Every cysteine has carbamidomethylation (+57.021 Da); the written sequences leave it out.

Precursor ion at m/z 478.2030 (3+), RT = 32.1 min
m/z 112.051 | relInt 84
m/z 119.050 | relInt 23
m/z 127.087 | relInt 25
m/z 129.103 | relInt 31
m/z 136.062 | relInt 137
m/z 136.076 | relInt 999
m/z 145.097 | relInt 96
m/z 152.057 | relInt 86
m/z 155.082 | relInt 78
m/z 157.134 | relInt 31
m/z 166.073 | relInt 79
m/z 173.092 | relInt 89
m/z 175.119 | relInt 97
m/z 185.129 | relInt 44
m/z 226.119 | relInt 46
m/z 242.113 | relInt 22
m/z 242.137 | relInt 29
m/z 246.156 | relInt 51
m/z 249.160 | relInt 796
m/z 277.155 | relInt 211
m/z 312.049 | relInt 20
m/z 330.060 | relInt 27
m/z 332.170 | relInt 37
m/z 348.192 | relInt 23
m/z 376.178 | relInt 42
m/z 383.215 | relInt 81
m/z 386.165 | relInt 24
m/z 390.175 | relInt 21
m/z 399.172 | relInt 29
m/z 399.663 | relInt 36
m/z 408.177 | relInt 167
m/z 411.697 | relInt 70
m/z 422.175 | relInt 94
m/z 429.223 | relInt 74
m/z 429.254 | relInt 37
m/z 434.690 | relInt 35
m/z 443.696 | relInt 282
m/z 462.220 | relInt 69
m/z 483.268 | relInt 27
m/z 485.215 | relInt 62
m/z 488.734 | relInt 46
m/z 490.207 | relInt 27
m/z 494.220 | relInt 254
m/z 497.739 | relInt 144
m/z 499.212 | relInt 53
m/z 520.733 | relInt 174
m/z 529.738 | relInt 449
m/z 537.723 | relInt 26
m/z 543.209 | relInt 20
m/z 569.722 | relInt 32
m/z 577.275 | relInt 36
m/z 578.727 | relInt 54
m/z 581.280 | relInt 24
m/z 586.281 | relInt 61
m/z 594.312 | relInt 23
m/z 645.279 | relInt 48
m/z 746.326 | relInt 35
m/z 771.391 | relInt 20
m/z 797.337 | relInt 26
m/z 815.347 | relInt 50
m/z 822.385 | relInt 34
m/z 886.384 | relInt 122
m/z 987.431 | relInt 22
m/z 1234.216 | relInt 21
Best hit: YLATAS(ph)TM(ox)DHAR - 0.98
Elemental formula: C56H90N17O23PS | Source protein: Myelin basic protein (MBP, P02686) | Protein positions: 148-159 | Protein's organism: Homo sapiens
Explained peaks:
imm Y: 136.08
a2+: 249.16
y10-H3PO4++: 529.74
y8-H3PO4++: 443.70
y9-H3PO4++: 494.22
b2+: 277.16
y7-H3PO4++: 408.18
y8-H3PO4+: 886.38
y1+: 175.12
int(AT-CO): 145.10
int(AT): 173.09
y3+: 383.22
int(AT-H2O): 155.08
y11-H3PO4++: 586.28
y10++: 578.73
y2+: 246.16
y7-H3PO4+: 815.35
y5+: 645.28
int(LA): 185.13
y6+: 746.33
y10-H2O++: 569.72
int(LA-CO): 157.13
y5-CH4SO+: 581.28
b3+: 348.19
y9-H3PO4+: 987.43
y9++: 543.21

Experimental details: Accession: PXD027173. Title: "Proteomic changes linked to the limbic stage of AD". Material from Homo sapiens was analysed. Conditions of this sample: material: brain tissue, entorhinal cortex; clinical group: Alzheimer's disease (Braak stage III-IV); extract: Fe(III)-IMAC phosphopeptide enrichment. Digestion of the proteins employed trypsin. Precursors were fragmented using HCD; instrument: Q Exactive HF.